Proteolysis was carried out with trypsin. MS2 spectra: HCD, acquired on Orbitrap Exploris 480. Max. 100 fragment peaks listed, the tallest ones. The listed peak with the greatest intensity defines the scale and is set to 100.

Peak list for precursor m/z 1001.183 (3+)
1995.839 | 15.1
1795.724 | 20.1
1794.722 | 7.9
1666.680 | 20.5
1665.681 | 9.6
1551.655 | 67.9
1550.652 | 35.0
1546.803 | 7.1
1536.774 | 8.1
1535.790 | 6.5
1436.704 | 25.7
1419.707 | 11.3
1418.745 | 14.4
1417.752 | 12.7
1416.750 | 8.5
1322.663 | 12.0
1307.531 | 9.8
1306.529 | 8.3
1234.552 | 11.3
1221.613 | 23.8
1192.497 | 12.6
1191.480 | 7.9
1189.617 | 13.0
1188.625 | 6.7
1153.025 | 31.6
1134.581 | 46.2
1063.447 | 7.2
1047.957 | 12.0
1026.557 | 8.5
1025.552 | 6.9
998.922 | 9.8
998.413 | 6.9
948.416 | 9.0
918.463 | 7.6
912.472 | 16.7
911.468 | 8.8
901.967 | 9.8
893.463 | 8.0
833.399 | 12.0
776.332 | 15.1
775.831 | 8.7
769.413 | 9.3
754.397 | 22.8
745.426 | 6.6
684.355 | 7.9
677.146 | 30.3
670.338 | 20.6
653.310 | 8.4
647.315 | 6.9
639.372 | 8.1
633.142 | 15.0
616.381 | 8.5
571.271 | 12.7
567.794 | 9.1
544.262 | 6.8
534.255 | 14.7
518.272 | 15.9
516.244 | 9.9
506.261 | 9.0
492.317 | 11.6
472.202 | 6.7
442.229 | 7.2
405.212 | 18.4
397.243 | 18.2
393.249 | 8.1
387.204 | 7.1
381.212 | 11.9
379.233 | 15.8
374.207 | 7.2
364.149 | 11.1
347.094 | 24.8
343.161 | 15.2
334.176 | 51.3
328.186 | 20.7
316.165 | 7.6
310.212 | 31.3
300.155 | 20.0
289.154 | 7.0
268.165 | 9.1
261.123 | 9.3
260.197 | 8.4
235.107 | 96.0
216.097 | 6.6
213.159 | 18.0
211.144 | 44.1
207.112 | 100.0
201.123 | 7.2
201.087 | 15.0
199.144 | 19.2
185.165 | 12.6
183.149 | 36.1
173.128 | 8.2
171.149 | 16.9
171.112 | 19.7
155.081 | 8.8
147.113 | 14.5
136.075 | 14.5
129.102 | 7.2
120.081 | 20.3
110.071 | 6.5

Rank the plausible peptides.
1. VVEVNEVLTESPGLVNTSPYEEGWIIK	high

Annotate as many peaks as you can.
y1 = 147.113, y2 = 260.197, y5 = 616.381, y6 = 745.426, y9 = 1134.581, y9 2+ = 567.794, y10 = 1221.613, y11 = 1322.663, y12 = 1436.704, y16 2+ = 901.967, b2 = 199.144, b3 = 328.186, b6 = 670.338, b7 = 769.413, y1-H2O = 129.102, y16-NH3 2+ = 893.463, b6-NH3 = 653.310, a2 = 171.149, immonium Y = 136.075
Probable second peptide in the scan: SFVAEYPIVSIEDPFDQDDWEHYAK (3+), giving b2 = 235.107, b3 = 334.176, y3 = 381.212, b4 = 405.212, y4 = 518.272, b5 = 534.255, y5 = 647.315, y7 = 948.416, y8 = 1063.447, y10 = 1306.529, y12 = 1550.652, y13 = 1665.681, y14 = 1794.722